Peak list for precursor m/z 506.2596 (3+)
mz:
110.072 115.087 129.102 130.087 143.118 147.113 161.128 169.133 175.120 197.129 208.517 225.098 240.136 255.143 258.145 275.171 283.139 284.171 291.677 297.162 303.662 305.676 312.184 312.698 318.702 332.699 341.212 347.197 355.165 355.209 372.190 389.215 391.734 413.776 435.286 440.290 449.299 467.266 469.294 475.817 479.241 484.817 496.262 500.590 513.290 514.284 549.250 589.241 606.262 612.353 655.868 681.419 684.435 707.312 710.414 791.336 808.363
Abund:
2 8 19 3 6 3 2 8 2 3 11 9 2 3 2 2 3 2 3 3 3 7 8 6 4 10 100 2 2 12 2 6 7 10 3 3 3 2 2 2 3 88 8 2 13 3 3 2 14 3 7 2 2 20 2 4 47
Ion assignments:
y1+ +K: 147.113
y2+ +Q: 275.171
y3+ +N: 389.215
y4+ +C(cam): 549.250
y5+ +G: 606.262
y6+ +T: 707.312
y7+ +T: 808.363
b4+: 513.290
b5++ +P: 305.676
b6++ +V: 355.209
y1-H2O+: 129.102
y1-NH3+: 130.087
y2-NH3+: 258.145
y3-NH3+: 372.190
y5-NH3+: 589.241
y7-NH3+: 791.336
b4-NH3+: 496.262
b5-NH3++: 297.162
prec-NH3+++: 500.590
Candidate sequences:
#1 (cam)-GKRNPVTTGC(cam)NQK [0.55]
#2 GK(cam)RNPVTTGC(cam)NQK [0.15]
The peaks do not settle the modification site.

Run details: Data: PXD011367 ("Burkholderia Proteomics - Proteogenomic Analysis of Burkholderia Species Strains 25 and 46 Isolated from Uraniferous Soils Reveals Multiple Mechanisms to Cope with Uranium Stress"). The origin of the sample is Burkholderia sp. H5.7(2011). Conditions of this sample: strain: SRS-46; genome: SAMN08567954; material: cells; treatment: uranyl nitrate; dose: 1000 µM uranium; time: 1 day; medium: 4 M medium with 0.04% yeast extract. Proteins were proteolysed with trypsin. The peptides were measured on Q Exactive.